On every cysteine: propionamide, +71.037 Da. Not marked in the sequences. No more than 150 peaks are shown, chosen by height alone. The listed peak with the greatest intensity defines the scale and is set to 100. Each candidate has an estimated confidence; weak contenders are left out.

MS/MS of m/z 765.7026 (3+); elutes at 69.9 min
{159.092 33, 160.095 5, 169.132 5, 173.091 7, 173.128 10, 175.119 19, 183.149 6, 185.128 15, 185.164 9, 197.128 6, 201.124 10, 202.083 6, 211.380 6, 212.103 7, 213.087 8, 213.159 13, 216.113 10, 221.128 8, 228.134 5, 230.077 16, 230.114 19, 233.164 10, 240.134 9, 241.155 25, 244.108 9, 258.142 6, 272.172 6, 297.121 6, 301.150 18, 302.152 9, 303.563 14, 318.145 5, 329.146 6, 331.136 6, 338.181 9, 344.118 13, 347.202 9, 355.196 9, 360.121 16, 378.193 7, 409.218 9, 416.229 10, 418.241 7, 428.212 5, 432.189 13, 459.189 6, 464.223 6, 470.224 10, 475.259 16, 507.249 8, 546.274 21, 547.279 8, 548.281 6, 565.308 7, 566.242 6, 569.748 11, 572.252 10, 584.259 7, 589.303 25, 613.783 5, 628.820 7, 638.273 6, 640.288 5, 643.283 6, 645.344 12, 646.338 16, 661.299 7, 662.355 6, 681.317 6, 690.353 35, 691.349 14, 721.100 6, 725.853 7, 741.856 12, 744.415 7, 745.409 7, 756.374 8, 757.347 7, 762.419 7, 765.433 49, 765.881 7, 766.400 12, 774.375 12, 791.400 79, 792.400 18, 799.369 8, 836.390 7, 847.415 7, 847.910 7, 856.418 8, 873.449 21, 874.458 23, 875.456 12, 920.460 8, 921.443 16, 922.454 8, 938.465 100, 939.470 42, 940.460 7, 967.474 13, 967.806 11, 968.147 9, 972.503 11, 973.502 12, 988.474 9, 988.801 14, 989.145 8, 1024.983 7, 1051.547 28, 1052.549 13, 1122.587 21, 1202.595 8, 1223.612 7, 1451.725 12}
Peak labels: 175.119 (y1), 347.202 (y3), 418.241 (y4), 475.259 (y5), 589.303 (y6), 690.353 (y7), 791.400 (y8), 938.465 (y9), 1051.547 (y10), 1122.587 (y11), 1223.612 (y12), 1451.725 (y15), 856.418 (y17++), 241.155 (b2), 355.196 (b3), 470.224 (b4), 584.259 (b5), 681.317 (b6), 774.375 (y8-NH3), 920.460 (y9-H2O), 921.443 (y9-NH3), 799.369 (y16-NH3++), 847.415 (y17-H2O++), 213.159 (a2), 173.091 (internal TA), 185.128 (internal AI), 202.083 (internal ND-CO), 212.103 (internal NP), 230.077 (internal ND), 230.114 (internal GTA), 301.150 (internal GATA), 318.145 (internal PYG), 329.146 (internal VND), 344.118 (internal NDN), 432.189 (internal NPYG), 792.400 (y8 isotope), 847.910 (y17-H2O++ isotope), 922.454 (y9-NH3 isotope), 939.470 (y9 isotope), 1052.549 (y10 isotope)
Match: (+27.99)-IVNDNPYGNGTAIFTTNGATAR [0.85]
Monoisotopic mass: 2294.0927 Da; Intensity explained: 49%; Bond coverage: 17 of 21; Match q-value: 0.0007; Source protein: Methylmalonate-semialdehyde/malonate-semialdehyde dehydrogenase [acylating], mitochondrial (ALDH6A1, Q07536); Location: 439-460; Neutral mass: 2294.086 Da; Stretches of unproven order: I1-V2, G8-G10, T20-A21

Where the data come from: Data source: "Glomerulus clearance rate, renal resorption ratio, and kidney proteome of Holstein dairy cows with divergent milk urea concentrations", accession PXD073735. Sample source (organism): Bos taurus. The proteins underwent trypsin digestion. Note that the instrument was Q Exactive HF.